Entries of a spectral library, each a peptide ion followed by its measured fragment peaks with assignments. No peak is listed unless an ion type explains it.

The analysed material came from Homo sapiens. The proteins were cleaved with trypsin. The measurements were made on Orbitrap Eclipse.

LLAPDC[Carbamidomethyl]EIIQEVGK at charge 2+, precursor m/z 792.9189
147.112;27.4%[y1]  199.180;47.2%[a2]  204.134;24.3%[y2]  227.175;81.5%[b2]
502.159;23.4%[internal PDC[Carbamidomethyl]E]  615.247;30.5%[internal PDC[Carbamidomethyl]EI]  644.320;100.0%[y11(2+)]  673.395;23.4%[y6]
679.838;50.6%[y12(2+)]  786.467;20.1%[y7]  1075.546;23.2%[y9]  1190.583;33.6%[y10]
1287.616;76.0%[y11]  1358.667;18.9%[y12]
Estimated probability: 99%